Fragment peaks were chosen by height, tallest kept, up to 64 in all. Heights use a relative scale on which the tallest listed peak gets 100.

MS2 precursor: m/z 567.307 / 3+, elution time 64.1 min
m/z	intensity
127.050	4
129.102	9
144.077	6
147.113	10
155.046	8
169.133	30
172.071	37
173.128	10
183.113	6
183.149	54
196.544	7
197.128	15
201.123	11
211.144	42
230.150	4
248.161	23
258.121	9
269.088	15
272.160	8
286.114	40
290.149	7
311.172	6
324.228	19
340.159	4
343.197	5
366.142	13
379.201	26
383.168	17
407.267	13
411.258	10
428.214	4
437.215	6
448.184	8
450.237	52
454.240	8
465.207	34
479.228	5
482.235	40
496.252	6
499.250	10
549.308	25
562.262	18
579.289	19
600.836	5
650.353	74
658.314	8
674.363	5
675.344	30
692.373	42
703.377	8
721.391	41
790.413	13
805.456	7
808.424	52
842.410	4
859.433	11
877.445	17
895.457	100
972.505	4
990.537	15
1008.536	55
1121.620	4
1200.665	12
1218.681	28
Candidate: NGNPVPILSSATVAMTK (high, 99%)
Molecular formula: C73H126N20O24S | Monoisotopic mass: 1698.8975 Da | Backbone bonds with an ion: 15 of 16 | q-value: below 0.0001 | From protein: Uncharacterized protein (SMACR_02523, A0A8S8ZLI7) | Organism: Sordaria macrospora | Stretches of unproven order: N1-G2
Assigned peaks: 129.10 y1-H2O | 144.08 a2 | 147.11 y1 | 155.05 b2-NH3 | 169.13 int PV-CO | 172.07 b2 | 173.13 int LS-CO | 183.11 int LS-H2O | 183.15 int PI-CO | 197.13 int PV | 201.12 int LS | 211.14 int PI | 230.15 y2-H2O | 248.16 y2 | 258.12 a3 | 269.09 b3-NH3 | 272.16 int ATV | 286.11 b3 | 311.17 int NPV | 324.23 int PIL | 343.20 int ATVA | 366.14 b4-NH3 | 379.20 y3 | 383.17 b4 | 407.27 int PVPI | 411.26 int PILS | 450.24 y4 | 454.24 a5 | 465.21 b5-NH3 | 482.24 b5 | 549.31 y5 | 562.26 b6-NH3 | 579.29 b6 | 600.84 y12-H2O^2+ | 650.35 y6 | 674.36 b7-H2O | 675.34 b7-NH3 | 692.37 b7 | 703.38 y7-H2O | 721.39 y7 | 790.41 y8-H2O | 805.46 b8 | 808.42 y8 | 877.45 y9-H2O | 895.46 y9 | 990.54 y10-H2O | 1008.54 y10 | 1121.62 y11 | 1200.67 y12-H2O | 1218.68 y12

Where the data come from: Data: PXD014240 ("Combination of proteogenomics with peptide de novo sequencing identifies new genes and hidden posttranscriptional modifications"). Sample organism: Sordaria macrospora. Conditions of this sample: strain: R19027 (wild type); genotype: wild type; genome: PRJNA391581; material: mycelium; time: 7 days; medium: BMM liquid medium; method: trypsin digestion, pH 8. Enzyme used for proteolysis: trypsin.